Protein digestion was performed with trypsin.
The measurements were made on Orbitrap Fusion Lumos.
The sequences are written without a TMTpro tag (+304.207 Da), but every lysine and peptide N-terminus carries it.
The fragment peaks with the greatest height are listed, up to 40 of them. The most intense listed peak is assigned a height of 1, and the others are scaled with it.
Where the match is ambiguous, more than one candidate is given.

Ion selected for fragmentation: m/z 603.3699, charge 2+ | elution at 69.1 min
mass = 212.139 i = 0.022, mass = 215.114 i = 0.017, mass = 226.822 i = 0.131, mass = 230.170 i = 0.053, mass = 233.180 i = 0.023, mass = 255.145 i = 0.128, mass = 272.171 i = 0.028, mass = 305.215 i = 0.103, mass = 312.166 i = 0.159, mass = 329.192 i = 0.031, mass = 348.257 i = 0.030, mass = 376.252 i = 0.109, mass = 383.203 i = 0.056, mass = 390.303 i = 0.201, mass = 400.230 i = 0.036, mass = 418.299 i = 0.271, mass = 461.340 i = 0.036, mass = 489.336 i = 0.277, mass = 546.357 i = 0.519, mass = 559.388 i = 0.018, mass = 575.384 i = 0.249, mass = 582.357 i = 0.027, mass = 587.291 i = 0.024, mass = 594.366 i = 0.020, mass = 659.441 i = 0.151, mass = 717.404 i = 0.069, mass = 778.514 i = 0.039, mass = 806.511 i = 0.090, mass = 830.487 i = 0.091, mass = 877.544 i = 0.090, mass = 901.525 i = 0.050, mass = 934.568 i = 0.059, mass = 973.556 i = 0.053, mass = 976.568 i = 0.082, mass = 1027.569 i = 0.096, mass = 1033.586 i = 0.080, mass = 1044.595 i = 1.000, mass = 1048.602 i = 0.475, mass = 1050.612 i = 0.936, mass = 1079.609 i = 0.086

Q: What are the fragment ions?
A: 255.15 is y2-NH3, 272.17 is y2, 305.22 is intact tag, 312.17 is y3-NH3, 329.19 is y3, 348.26 is a1, 376.25 is b1, 383.20 is y4-NH3, 400.23 is y4, 461.34 is a2, 489.34 is b2, 587.29 is y6-NH3, 594.37 is precursor-H2O++, 659.44 is b4, 717.40 is y7, 778.51 is a5, 806.51 is b5, 830.49 is y8, 877.54 is b6, 934.57 is b7

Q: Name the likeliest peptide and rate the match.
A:
- ALIGFAGPR 99%